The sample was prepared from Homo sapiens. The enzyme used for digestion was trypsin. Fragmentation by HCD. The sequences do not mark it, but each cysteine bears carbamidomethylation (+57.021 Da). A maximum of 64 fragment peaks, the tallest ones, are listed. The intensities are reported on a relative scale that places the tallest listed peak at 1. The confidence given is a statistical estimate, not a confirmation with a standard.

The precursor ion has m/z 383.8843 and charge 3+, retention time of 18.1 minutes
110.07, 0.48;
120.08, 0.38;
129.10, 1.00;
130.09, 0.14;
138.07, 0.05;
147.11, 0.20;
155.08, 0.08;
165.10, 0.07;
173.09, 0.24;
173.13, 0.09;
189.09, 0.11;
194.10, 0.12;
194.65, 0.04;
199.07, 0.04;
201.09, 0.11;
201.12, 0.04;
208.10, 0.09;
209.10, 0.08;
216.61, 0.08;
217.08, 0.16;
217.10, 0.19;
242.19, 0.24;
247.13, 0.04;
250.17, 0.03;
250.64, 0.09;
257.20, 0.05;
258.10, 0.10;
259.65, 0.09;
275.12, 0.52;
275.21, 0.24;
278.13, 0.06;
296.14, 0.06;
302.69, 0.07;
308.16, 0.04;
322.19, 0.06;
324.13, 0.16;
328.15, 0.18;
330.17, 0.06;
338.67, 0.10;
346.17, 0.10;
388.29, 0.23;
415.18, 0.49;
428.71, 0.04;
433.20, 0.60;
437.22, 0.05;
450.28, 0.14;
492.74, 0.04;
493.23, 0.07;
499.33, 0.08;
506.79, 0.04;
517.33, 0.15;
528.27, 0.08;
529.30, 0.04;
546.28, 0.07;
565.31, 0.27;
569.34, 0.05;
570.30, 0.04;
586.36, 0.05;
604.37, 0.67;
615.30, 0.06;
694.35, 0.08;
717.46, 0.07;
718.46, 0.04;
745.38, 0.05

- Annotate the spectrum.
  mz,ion
147.11,y1 +K
275.21,y2 +K
388.29,y3 +L
194.65,y3++
517.33,y4 +E
604.37,y5 +S
302.69,y5++
717.46,y6 +I
506.79,y9++ +HAS
275.12,b2 +HH
138.07,b2++
346.17,b3 +A
433.20,b4 +S
217.10,b4++
546.28,b5 +I
129.10,y1-H2O
130.09,y1-NH3
257.20,y2-H2O
499.33,y4-H2O
250.17,y4-H2O++
586.36,y5-H2O
328.15,b3-H2O
415.18,b4-H2O
208.10,b4-H2O++
528.27,b5-H2O
615.30,b6-H2O
308.16,b6-H2O++
247.13,a2
173.13,internal-SI-CO
201.12,internal-SI
209.10,internal-HA
242.19,internal-LK
278.13,internal-HAS-H2O
296.14,internal-HAS
330.17,internal-ISE
110.07,Imm-H

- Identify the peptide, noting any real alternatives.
  - HHASISELKK (0.99)

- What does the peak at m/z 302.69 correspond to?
  Ion: y5++. m/z: 302.69. Corresponds to the last 5 residues (SELKK), charge 2+.